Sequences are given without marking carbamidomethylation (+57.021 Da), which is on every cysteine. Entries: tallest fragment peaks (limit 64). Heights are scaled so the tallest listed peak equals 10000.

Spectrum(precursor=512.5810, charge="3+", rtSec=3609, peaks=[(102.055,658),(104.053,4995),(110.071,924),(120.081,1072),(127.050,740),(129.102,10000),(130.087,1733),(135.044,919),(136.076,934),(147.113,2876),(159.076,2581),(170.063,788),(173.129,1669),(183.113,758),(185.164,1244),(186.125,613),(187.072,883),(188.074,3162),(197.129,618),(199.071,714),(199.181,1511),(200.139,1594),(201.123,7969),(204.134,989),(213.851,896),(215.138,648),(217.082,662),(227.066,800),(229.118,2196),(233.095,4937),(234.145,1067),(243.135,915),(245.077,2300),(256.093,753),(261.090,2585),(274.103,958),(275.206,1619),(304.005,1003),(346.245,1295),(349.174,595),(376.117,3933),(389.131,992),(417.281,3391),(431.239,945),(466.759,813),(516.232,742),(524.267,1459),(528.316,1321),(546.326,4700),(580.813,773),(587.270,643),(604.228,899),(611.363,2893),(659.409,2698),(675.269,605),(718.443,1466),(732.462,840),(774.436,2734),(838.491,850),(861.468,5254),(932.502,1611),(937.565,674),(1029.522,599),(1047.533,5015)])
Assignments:
y1 +K: 147.113
y2 +K: 275.206
y3 +A: 346.245
y4 +A: 417.281
y5 +E: 546.326
y6 +I: 659.409
y7 +D: 774.436
y8 +S: 861.468
y8++: 431.239
y9 +A: 932.502
y9++: 466.759
y10 +N[Deamidated]: 1047.533
y10++: 524.267
y11++ +L: 580.813
b2 +ME: 261.090
b3 +D: 376.117
b5 +LN[Deamidated]: 604.228
b6 +A: 675.269
y1-H2O: 129.102
y1-NH3: 130.087
y5-H2O: 528.316
y10-H2O: 1029.522
a2: 233.095
internal AS: 159.076
internal N[Deamidated]A: 187.072
internal AK: 200.139
internal DL-CO: 201.123
internal IE-CO: 215.138
internal ED-CO: 217.082
internal ED-H2O: 227.066
internal DL: 229.118
internal IE: 243.135
internal ED: 245.077
internal N[Deamidated]AS-H2O: 256.093
internal N[Deamidated]AS: 274.103
internal N[Deamidated]ASD: 389.131
imm. E: 102.055
imm. M: 104.053
First choice: MEDLN[Deamidated]ASDIEAAKK
P(correct): 0.99
Modified residues: deamidation on N5; Calculated monoisotopic mass: 1534.7185 Da; Mass error: +1.7 ppm; Explained intensity: 76%; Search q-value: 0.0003; Protein: Large ribosomal subunit protein uL11 (rplK, A0AAI8QGS6); Location: 113-126; Measured neutral mass: 1534.721 Da; Residues the ladder does not order: M1-E2

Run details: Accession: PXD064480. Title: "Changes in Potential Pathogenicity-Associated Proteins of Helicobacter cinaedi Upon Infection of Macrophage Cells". Organism(s): Helicobacter cinaedi CCUG 18818 = ATCC BAA-847. The sample was digested using trypsin. Recorded on Q Exactive HF.